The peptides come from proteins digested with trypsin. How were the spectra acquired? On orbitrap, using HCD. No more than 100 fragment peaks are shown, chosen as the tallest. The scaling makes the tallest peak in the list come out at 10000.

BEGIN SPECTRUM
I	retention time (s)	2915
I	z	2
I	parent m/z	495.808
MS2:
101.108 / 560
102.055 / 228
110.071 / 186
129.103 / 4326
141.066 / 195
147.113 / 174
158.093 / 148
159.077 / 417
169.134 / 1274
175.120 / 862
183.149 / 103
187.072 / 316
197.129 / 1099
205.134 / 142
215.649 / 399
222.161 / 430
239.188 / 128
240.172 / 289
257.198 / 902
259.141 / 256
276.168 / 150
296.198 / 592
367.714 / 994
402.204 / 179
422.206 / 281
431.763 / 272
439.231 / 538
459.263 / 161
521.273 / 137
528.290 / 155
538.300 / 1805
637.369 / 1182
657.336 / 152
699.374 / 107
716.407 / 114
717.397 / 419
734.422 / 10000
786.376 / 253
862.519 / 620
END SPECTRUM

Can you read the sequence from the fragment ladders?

The precursor is at m/z 495.808, its charge is 2+, and its neutral mass is 989.601 Da.

Beginning at water plus a proton (19.018), read the y ions from the C-terminus:
y1 175.120: +156.102 = R
y2 276.168: +101.048 = T
y3 439.231: +163.063 = Y
y4 538.300: +99.069 = V
y5 637.369: +99.069 = V
y6 734.422: +97.053 = P
y7 862.519: +128.097 = K
From: last y ion; to: whole peptide (MH+); difference: 128.09 = K

Matched peptide: KKPVVYTR. Calculated mass: 989.602 Da.

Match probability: 99%
Peaks accounted for: [(175.120, "y1"), (276.168, "y2"), (439.231, "y3"), (538.300, "y4"), (637.369, "y5"), (734.422, "y6"), (367.714, "y6++"), (862.519, "y7"), (431.763, "y7++"), (257.198, "b2"), (158.093, "y1-NH3"), (259.141, "y2-NH3"), (422.206, "y3-NH3"), (521.273, "y4-NH3"), (716.407, "y6-H2O"), (717.397, "y6-NH3"), (239.188, "b2-H2O"), (240.172, "b2-NH3"), (101.108, "a1"), (169.134, "internal PV-CO"), (197.129, "internal PV"), (296.198, "internal PVV"), (459.263, "internal PVVY")]